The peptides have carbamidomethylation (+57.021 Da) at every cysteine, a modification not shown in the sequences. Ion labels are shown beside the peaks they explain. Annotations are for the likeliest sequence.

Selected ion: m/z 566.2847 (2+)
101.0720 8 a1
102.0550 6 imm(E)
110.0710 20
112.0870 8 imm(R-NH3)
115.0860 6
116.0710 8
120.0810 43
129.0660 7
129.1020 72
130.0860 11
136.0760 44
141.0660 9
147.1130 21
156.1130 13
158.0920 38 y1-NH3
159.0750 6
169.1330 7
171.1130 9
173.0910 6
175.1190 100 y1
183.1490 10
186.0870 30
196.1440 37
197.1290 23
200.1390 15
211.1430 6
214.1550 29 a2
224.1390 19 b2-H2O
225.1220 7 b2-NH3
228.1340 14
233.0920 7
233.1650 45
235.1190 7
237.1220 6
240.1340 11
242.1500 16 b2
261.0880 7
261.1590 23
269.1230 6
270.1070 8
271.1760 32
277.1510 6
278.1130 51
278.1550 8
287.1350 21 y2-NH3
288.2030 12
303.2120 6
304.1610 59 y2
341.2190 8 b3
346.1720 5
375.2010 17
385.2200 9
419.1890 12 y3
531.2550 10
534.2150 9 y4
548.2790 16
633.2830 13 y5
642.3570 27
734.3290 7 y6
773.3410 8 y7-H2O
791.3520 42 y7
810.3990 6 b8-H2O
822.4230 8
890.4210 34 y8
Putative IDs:
* QLVGTVDDER (confidence 0.99)
Modified residues: none
Formula: C46H78N14O19
Matched intensity: 38%
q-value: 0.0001
Protein's organism: Neurospora crassa
Residues whose order the peaks leave open: Q1-L2

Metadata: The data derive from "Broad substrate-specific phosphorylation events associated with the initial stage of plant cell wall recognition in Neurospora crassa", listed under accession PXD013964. Biological source: Neurospora crassa. Sample conditions: strain: FGSC 2489; genotype: wild type; medium: Vogel's salts, pre-grown on 2% sucrose; treatment: glucomannodextrins; dose: 2 mM; time: 2 minute. Cleavage enzyme: trypsin. What were the spectra measured on? Q Exactive.